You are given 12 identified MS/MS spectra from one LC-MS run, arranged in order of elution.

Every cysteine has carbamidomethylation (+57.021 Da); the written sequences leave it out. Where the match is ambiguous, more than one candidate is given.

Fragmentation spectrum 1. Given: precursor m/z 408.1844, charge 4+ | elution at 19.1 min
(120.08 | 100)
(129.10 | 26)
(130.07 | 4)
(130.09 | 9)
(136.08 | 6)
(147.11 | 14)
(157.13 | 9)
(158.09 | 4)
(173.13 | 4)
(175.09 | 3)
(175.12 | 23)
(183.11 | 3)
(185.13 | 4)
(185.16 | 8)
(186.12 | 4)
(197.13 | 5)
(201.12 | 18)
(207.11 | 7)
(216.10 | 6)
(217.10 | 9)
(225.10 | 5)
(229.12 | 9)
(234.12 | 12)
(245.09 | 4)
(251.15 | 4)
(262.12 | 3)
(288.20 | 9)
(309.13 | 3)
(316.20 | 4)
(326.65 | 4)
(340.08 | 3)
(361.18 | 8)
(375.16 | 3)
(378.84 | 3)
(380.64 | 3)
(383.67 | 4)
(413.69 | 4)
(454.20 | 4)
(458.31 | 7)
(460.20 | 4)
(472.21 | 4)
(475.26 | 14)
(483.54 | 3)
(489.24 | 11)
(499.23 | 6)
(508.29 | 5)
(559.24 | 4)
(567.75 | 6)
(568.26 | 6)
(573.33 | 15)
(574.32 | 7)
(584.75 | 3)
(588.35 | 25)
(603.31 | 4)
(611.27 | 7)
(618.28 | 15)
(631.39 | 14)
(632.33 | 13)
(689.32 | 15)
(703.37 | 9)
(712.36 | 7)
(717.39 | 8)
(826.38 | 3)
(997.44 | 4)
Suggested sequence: FNFSHGNHAEQGER (prob. 0.99)
Fragment assignments:
  175.12 y1
  361.18 y3
  489.24 y4
  618.28 y5
  689.32 y6
  826.38 y7
  413.69 y7^2
  997.44 y9
  499.23 y9^2
  567.75 y10^2
  378.84 y10^3
  611.27 y11^2
  262.12 b2
  158.09 y1-NH3
  472.21 y4-NH3
  559.24 y10-NH3^2
  245.09 b2-NH3
  234.12 a2
  225.10 internal-SH
  309.13 internal-HGN
  120.08 Imm-F
  568.26 y10^2 iso1

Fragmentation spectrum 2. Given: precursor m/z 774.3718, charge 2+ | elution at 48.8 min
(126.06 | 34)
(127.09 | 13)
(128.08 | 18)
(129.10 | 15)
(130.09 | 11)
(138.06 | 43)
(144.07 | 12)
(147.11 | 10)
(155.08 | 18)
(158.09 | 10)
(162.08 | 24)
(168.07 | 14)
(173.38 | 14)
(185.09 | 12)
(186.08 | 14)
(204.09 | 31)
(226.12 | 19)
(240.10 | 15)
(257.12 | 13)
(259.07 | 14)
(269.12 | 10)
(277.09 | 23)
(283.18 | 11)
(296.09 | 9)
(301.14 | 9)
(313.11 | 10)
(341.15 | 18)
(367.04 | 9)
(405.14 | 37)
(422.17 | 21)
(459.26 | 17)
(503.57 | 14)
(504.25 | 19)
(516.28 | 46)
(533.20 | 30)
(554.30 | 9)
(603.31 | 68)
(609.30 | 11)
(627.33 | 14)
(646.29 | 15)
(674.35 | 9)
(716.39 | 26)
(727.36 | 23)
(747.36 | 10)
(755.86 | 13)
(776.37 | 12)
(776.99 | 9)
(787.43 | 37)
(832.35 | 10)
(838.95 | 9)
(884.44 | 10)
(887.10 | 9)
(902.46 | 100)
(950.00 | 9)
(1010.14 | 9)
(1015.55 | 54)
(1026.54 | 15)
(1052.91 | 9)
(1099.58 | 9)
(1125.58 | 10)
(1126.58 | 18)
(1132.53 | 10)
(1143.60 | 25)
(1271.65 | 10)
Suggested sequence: M[+15.9949]EQQIDALSGPQSK (prob. 0.99)
Fragment assignments:
  147.11 y1
  459.26 y4
  516.28 y5
  603.31 y6
  716.39 y7
  787.43 y8
  902.46 y9
  1015.55 y10
  1143.60 y11
  1271.65 y12
  277.09 b2
  405.14 b3
  533.20 b4
  646.29 b5
  832.35 b7
  129.10 y1-H2O
  130.09 y1-NH3
  884.44 y9-H2O
  1125.58 y11-H2O
  1126.58 y11-NH3
  627.33 y12-H2O^2
  259.07 b2-H2O
  341.15 b3-CH4SO
  127.09 internal-GP-CO
  155.08 internal-GP
  226.12 internal-PQ
  257.12 internal-QQ

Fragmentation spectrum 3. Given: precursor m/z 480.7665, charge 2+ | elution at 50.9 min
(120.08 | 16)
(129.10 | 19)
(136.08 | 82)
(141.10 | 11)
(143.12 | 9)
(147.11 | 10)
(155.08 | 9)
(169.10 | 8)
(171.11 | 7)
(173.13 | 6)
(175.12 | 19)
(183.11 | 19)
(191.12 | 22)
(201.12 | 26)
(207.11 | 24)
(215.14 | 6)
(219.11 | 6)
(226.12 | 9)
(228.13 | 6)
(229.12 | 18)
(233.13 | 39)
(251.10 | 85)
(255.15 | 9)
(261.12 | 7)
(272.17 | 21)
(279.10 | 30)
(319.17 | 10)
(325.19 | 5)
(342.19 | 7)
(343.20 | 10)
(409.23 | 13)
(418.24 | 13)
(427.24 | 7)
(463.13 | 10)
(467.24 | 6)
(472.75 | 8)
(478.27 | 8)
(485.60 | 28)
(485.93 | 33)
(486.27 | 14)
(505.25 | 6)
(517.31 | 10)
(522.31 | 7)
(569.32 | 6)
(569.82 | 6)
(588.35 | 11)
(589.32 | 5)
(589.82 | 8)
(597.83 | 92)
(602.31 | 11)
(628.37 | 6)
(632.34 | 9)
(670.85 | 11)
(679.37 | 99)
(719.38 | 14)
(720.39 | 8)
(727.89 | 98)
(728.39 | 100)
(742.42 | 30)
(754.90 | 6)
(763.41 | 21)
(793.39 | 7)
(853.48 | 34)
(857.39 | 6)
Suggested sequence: AFGPAVVGSR (prob. 0.90)
Fragment assignments:
  175.12 y1
  319.17 y3
  418.24 y4
  517.31 y5
  588.35 y6
  343.20 y7^2
  742.42 y8
  219.11 b2
  191.12 a2
  120.08 Imm-F

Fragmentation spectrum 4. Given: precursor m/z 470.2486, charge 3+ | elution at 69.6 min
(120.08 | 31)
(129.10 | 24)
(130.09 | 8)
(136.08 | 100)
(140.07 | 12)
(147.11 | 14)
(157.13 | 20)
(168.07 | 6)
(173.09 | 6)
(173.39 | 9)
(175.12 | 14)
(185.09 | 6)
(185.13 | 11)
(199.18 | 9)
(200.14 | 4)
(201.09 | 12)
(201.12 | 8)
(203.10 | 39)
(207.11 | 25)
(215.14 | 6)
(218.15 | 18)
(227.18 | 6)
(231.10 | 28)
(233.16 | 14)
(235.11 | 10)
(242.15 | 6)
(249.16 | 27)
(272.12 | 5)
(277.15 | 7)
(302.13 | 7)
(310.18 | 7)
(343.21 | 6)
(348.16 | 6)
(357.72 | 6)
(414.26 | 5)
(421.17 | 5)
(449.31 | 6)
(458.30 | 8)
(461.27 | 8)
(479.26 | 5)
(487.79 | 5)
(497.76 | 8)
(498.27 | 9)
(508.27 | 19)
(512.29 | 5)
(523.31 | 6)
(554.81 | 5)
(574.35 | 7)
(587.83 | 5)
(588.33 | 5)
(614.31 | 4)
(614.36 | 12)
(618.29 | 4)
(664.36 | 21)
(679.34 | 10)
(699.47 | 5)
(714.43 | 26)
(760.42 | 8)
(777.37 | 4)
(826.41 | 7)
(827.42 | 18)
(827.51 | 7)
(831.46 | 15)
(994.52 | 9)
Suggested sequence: TEALYADAIKDAK (prob. 0.99)
Fragment assignments:
  147.11 y1
  218.15 y2
  461.27 y4
  574.35 y5
  760.42 y7
  831.46 y8
  994.52 y9
  497.76 y9^2
  231.10 b2
  302.13 b3
  129.10 y1-H2O
  130.09 y1-NH3
  200.14 y2-H2O
  201.12 y2-NH3
  203.10 a2
  421.17 internal-YADA
  136.08 Imm-Y
  498.27 y9^2 iso1

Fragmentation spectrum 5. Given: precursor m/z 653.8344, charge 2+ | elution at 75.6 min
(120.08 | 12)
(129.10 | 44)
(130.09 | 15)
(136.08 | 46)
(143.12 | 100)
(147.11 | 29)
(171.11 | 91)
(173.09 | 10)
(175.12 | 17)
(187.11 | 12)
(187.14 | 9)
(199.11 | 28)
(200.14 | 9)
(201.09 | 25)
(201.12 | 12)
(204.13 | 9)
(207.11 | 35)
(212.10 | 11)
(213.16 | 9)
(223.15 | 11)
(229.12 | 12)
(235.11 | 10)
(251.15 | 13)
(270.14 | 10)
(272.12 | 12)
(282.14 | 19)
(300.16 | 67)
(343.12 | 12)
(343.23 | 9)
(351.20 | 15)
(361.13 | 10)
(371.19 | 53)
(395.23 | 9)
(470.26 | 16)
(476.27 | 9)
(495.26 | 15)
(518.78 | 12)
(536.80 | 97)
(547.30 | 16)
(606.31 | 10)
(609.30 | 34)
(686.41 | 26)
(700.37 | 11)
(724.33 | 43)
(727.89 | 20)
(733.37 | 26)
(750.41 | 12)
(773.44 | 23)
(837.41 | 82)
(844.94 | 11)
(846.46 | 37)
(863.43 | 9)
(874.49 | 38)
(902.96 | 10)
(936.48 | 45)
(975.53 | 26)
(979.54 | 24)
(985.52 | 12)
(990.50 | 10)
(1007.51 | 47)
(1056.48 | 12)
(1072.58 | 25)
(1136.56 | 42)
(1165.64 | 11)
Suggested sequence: AVEAVIDNGSFGK (prob. 0.99)
Fragment assignments:
  147.11 y1
  204.13 y2
  351.20 y3
  495.26 y5
  609.30 y6
  724.33 y7
  837.41 y8
  936.48 y9
  1007.51 y10
  1136.56 y11
  171.11 b2
  300.16 b3
  371.19 b4
  470.26 b5
  129.10 y1-H2O
  130.09 y1-NH3
  187.11 y2-NH3
  282.14 b3-H2O
  143.12 a2
  173.09 internal-EA-CO
  201.09 internal-EA
  201.12 internal-VE-CO
  207.11 internal-SF-CO
  213.16 internal-VI
  229.12 internal-VE
  235.11 internal-SF
  120.08 Imm-F

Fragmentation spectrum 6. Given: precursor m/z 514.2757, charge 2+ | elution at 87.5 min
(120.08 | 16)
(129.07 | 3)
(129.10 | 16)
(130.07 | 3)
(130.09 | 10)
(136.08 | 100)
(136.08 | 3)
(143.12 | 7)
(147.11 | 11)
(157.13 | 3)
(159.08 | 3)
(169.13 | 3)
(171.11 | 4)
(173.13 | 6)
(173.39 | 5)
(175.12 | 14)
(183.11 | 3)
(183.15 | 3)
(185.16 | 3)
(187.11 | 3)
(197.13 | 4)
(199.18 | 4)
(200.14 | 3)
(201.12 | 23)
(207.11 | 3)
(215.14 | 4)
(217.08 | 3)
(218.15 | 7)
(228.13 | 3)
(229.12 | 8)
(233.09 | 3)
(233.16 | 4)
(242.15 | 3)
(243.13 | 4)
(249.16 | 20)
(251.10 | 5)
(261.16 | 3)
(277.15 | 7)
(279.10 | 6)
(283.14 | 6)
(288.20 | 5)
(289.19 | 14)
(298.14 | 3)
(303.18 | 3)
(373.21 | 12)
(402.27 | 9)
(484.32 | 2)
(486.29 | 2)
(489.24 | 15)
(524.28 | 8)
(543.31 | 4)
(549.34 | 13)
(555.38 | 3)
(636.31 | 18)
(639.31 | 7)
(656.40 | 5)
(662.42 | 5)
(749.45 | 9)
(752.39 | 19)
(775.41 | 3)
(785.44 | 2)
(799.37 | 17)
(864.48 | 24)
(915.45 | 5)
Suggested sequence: YDSLFIAAK (prob. 0.99)
Fragment assignments:
  147.11 y1
  218.15 y2
  289.19 y3
  402.27 y4
  549.34 y5
  662.42 y6
  749.45 y7
  864.48 y8
  279.10 b2
  129.10 y1-H2O
  130.09 y1-NH3
  200.14 y2-H2O
  201.12 y2-NH3
  251.10 a2
  233.16 internal-LF-CO
  261.16 internal-LF
  120.08 Imm-F
  136.08 Imm-Y

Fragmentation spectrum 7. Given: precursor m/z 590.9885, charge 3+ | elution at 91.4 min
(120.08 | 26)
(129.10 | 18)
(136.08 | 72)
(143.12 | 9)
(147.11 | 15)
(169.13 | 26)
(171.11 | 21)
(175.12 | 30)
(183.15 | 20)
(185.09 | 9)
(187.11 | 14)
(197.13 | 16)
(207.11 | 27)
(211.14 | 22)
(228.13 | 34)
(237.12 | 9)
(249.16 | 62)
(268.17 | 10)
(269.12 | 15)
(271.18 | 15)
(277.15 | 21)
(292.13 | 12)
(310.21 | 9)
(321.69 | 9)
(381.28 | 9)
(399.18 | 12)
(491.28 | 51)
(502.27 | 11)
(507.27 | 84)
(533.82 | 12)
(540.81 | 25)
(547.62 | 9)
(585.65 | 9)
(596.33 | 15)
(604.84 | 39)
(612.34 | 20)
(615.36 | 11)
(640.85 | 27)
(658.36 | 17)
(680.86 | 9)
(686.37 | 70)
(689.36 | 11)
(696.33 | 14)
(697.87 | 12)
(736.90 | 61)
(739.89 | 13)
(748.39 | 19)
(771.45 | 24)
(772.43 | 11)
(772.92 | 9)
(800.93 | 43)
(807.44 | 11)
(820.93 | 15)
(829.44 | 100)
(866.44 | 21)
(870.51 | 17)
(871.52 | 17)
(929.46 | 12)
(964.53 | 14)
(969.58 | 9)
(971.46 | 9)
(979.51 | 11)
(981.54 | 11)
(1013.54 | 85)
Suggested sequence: IGGATYQVPIEVRPDR (prob. 0.99)
Fragment assignments:
  175.12 y1
  321.69 y5^2
  981.54 y8
  491.28 y8^2
  540.81 y9^2
  604.84 y10^2
  686.37 y11^2
  736.90 y12^2
  800.93 y14^2
  829.44 y15^2
  171.11 b2
  228.13 b3
  964.53 y8-NH3
  596.33 y10-NH3^2
  820.93 y15-NH3^2
  143.12 a2
  169.13 internal-VP-CO
  197.13 internal-VP
  292.13 internal-YQ
  136.08 Imm-Y
Probable second peptide in the scan: LPVVLANGQIR [z=2] - b2 211.14, b3 310.21, y6 658.36, y7 771.45, y8 870.51, y9 969.58

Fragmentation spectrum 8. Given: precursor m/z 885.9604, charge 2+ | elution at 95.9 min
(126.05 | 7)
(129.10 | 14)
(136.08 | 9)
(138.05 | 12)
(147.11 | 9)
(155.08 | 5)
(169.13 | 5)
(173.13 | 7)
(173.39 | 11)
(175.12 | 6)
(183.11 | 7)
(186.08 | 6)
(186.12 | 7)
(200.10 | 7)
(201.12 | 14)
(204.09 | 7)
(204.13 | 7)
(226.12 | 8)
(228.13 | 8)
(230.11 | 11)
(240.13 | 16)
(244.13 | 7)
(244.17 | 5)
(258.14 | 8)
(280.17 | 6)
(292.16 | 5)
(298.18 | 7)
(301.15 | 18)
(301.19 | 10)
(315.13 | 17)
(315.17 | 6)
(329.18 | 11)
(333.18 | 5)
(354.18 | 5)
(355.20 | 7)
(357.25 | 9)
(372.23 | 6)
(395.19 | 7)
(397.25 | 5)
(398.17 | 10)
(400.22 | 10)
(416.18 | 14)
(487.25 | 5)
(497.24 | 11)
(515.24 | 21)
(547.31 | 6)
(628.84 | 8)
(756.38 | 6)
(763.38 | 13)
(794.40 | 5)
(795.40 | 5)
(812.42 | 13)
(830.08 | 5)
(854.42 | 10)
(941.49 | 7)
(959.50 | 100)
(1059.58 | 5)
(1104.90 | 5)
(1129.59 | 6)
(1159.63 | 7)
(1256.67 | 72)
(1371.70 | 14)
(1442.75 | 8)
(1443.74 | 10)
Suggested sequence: VTGAADPTVPVSETLEGK (prob. 0.99)
Fragment assignments:
  147.11 y1
  204.13 y2
  333.18 y3
  547.31 y5
  763.38 y7
  959.50 y9
  1159.63 y11
  1256.67 y12
  628.84 y12^2
  1371.70 y13
  1442.75 y14
  201.12 b2
  258.14 b3
  329.18 b4
  400.22 b5
  515.24 b6
  812.42 b9
  129.10 y1-H2O
  186.12 y2-H2O
  315.17 y3-H2O
  941.49 y9-H2O
  183.11 b2-H2O
  240.13 b3-H2O
  497.24 b6-H2O
  794.40 b9-H2O
  173.13 a2
  301.19 a4
  372.23 a5
  487.25 a6
  200.10 internal-GAA
  230.11 internal-TGA
  280.17 internal-PTV-H2O
  298.18 internal-PTV
  301.15 internal-TGAA
  315.13 internal-GAAD
  397.25 internal-TVPV
  795.40 b9-H2O iso1

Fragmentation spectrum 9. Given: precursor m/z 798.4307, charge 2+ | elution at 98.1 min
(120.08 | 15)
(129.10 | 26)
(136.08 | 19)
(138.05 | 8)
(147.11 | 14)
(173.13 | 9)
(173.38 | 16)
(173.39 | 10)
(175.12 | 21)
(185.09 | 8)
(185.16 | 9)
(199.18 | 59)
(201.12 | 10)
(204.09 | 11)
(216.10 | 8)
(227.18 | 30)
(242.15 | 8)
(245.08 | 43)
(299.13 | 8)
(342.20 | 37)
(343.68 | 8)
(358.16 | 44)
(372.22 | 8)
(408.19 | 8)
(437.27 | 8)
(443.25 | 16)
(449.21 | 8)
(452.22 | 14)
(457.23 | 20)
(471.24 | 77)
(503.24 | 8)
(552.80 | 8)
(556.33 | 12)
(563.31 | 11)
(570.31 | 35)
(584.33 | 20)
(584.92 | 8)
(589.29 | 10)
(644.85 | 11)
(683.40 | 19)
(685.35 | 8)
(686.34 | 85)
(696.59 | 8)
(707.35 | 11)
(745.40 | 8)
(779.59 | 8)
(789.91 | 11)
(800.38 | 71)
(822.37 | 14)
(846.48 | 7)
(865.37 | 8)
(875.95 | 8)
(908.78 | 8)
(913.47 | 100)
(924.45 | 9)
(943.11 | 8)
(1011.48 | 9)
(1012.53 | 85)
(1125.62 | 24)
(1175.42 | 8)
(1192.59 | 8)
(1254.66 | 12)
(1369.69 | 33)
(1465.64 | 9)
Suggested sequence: LIDEIVINPHYNR (prob. 0.99)
Fragment assignments:
  175.12 y1
  452.22 y3
  589.29 y4
  686.34 y5
  800.38 y6
  913.47 y7
  457.23 y7^2
  1012.53 y8
  1125.62 y9
  563.31 y9^2
  1254.66 y10
  1369.69 y11
  685.35 y11^2
  227.18 b2
  342.20 b3
  471.24 b4
  584.33 b5
  683.40 b6
  199.18 a2
  443.25 a4
  556.33 a5
  789.91 precursor-NH3^2
  245.08 internal-DE
  358.16 internal-IDE
  136.08 Imm-Y

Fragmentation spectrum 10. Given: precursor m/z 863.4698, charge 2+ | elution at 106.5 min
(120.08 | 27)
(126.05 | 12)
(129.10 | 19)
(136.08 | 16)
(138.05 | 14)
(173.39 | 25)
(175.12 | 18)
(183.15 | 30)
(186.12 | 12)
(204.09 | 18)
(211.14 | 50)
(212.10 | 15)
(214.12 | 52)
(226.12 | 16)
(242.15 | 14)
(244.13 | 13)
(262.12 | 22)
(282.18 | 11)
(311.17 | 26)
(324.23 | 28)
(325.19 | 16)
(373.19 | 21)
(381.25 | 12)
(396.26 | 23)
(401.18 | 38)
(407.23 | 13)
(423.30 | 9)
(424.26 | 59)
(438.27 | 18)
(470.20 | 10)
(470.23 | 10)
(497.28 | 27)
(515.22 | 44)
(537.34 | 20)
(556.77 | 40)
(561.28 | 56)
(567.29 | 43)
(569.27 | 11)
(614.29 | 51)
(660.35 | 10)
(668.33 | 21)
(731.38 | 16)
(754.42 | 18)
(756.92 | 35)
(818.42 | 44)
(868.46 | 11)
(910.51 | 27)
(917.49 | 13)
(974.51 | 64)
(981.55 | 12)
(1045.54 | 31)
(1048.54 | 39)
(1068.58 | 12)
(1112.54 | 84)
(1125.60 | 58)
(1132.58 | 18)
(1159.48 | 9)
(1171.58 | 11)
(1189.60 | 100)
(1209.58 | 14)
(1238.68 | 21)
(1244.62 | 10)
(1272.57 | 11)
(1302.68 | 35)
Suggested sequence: VNPLIGSAGVSAVPM[+15.9949]AAR (prob. 0.99)
Fragment assignments:
  175.12 y1
  561.28 y5
  660.35 y6
  731.38 y7
  818.42 y8
  917.49 y9
  974.51 y10
  1045.54 y11
  1132.58 y12
  1189.60 y13
  1302.68 y14
  756.92 y16^2
  214.12 b2
  311.17 b3
  424.26 b4
  537.34 b5
  497.28 y5-CH4SO
  754.42 y8-CH4SO
  910.51 y10-CH4SO
  981.55 y11-CH4SO
  1068.58 y12-CH4SO
  1125.60 y13-CH4SO
  1171.58 y13-H2O
  1238.68 y14-CH4SO
  407.23 b4-NH3
  186.12 a2
  396.26 a4
  226.12 internal-GVS-H2O
  244.13 internal-GVS
  324.23 internal-PLI
  325.19 internal-NPL
  381.25 internal-PLIG
  438.27 internal-NPLI

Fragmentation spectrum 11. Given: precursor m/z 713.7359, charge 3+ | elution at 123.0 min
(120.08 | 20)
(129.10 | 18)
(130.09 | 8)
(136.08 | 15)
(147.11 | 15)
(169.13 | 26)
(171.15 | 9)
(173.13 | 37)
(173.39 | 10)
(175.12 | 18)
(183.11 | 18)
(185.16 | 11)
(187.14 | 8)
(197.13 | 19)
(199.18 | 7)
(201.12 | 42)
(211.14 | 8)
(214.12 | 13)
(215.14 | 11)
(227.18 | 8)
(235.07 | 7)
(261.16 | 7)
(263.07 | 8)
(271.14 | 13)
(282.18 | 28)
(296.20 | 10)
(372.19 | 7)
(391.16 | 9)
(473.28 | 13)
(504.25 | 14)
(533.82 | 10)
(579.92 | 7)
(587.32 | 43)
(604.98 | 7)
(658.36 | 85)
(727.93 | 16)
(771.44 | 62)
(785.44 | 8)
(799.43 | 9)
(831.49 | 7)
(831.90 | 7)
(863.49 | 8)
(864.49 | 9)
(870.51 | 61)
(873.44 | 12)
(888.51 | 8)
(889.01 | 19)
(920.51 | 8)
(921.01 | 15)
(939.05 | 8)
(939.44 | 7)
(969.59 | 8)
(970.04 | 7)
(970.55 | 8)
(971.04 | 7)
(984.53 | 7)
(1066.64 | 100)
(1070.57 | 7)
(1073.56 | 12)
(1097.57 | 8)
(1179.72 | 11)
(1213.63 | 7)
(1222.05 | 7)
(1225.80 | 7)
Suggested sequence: VTVNGVDM[+15.9949]KLPVVLANGQIR (prob. 0.99)
Fragment assignments:
  175.12 y1
  473.28 y4
  587.32 y5
  658.36 y6
  771.44 y7
  870.51 y8
  969.59 y9
  1066.64 y10
  533.82 y10^2
  1179.72 y11
  727.93 y13^2
  785.44 y14^2
  863.49 y16^2
  920.51 y17^2
  970.04 y18^2
  201.12 b2
  1073.56 b10
  831.49 y16-CH4SO^2
  888.51 y17-CH4SO^2
  183.11 b2-H2O
  282.18 b3-H2O
  173.13 a2
  169.13 internal-PV-CO
  197.13 internal-PV
  211.14 internal-LP
  214.12 internal-VN
  235.07 internal-DM[+15.9949]-CO
  263.07 internal-DM[+15.9949]
  271.14 internal-VNG
  296.20 internal-PVV
  372.19 internal-TVNG
  391.16 internal-DM[+15.9949]K
  504.25 internal-DM[+15.9949]KL
  921.01 y17^2 iso1

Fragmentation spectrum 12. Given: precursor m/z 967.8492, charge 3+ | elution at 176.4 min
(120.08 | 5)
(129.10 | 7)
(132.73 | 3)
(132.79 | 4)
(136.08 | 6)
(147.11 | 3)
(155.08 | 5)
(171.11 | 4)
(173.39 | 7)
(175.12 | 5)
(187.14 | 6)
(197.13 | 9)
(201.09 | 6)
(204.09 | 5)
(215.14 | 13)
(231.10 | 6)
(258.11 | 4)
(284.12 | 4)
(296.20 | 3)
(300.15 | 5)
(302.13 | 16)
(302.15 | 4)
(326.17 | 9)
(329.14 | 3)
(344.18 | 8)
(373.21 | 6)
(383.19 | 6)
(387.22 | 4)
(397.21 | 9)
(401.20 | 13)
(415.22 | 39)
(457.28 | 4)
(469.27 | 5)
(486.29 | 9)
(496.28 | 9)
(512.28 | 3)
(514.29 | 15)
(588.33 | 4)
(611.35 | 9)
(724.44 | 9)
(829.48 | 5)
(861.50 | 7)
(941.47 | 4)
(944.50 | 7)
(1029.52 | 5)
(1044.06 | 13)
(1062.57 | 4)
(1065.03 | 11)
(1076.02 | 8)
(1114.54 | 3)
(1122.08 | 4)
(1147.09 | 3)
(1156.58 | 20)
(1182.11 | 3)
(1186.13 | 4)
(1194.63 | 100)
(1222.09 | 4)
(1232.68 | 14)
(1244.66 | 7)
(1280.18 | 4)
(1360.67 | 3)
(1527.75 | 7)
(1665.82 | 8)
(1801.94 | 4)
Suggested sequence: LTEAVPGFPIVLHGGSGIPDDQIQEAIK (prob. 0.90)
Fragment assignments:
  147.11 y1
  588.33 y5
  829.48 y7
  944.50 y8
  1156.58 y10
  1527.75 y15
  1044.06 y20^2
  1194.63 y23^2
  215.14 b2
  344.18 b3
  415.22 b4
  514.29 b5
  129.10 y1-H2O
  197.13 b2-H2O
  326.17 b3-H2O
  397.21 b4-H2O
  496.28 b5-H2O
  187.14 a2
  387.22 a4
  486.29 a5
  155.08 internal-PG
  171.11 internal-AV
  201.09 internal-EA
  231.10 internal-TE
  258.11 internal-QE
  284.12 internal-TEA-H2O
  300.15 internal-EAV
  302.13 internal-TEA
  302.15 internal-PGF
  329.14 internal-QEA
  383.19 internal-GIPD
  401.20 internal-TEAV
  457.28 internal-FPIV
  512.28 internal-PGFPI
  611.35 internal-PGFPIV
  120.08 Imm-F

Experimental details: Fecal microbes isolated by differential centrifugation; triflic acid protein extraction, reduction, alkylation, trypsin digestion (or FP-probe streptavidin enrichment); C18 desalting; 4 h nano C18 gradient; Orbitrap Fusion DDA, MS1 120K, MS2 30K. Experimental condition: organism: human gut microbiota; material: fecal microbes (stool). Protein cleavage by trypsin. These are HCD spectra acquired on Orbitrap Fusion.